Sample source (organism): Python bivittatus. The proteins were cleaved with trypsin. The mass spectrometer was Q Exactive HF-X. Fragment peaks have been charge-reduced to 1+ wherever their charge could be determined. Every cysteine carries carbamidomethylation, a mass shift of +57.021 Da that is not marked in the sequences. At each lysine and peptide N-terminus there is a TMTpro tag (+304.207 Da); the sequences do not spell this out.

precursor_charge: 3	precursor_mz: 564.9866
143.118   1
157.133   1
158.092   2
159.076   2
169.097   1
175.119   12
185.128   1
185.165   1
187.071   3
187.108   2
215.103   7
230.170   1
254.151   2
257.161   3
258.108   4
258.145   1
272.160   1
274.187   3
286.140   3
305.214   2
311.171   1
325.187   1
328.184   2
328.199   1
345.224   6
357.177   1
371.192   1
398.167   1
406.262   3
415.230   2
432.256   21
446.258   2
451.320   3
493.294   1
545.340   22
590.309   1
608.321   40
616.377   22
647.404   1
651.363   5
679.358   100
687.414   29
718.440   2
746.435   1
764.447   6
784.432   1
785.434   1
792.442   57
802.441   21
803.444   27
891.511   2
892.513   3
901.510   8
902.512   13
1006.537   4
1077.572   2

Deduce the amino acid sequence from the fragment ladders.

The precursor at m/z 564.9866, charge 3+, has a neutral mass of 1691.938 Da.

From the C-terminus, the y series, with water plus one proton (19.018) as its origin:
y1 175.119: +156.101 = R
y2 274.187: +99.068 = V
y3 345.224: +71.037 = A
y4 432.256: +87.032 = S
y5 545.340: +113.084 = L/I
y6 616.377: +71.037 = A
y7 687.414: +71.037 = A
y8 802.441: +115.027 = D
y9 901.510: +99.069 = V
Remaining mass between the last y ion and MH+: 791.44 = an unresolved gap

b-ion ladder, read starting at the N-terminus, from a single proton (1.007):
b1 406.262: +405.255 = T with the terminal +304.21
b2 493.294: +87.032 = S
b3 608.321: +115.027 = D
b4 679.358: +71.037 = A
b5 792.442: +113.084 = L/I
b6 891.511: +99.069 = V
b7 1006.537: +115.026 = D
b8 1077.572: +71.035 = A

It matches TSDAIVDAALSAVR, which is 1691.938 Da by calculation. The ladders do not distinguish L from I.

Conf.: near certain
Identified fragments: int AI-CO 157.133 | y(1)-NH3 158.092 | int SA 159.076 | y(1) 175.119 | int AI 185.128 | int DA 187.071 | int VD-CO 187.108 | int VD 215.103 | int ALS-H2O 254.151 | y(2)-NH3 257.161 | int DAA 258.108 | int SAV 258.145 | int ALS 272.160 | y(2) 274.187 | int VDA 286.140 | whole tag 305.214 | int IVD 328.184 | y(3)-NH3 328.199 | y(3) 345.224 | int VDAA 357.177 | int DAAL 371.192 | b(1) 406.262 | y(4)-NH3 415.230 | y(4) 432.256 | b(2) 493.294 | y(5) 545.340 | b(3)-H2O 590.309 | b(3) 608.321 | y(6) 616.377 | a(4) 651.363 | b(4) 679.358 | y(7) 687.414 | a(5) 764.447 | y(8)-H2O 784.432 | b(5) 792.442 | y(8) 802.441 | b(6) 891.511 | y(9) 901.510 | b(7) 1006.537 | b(8) 1077.572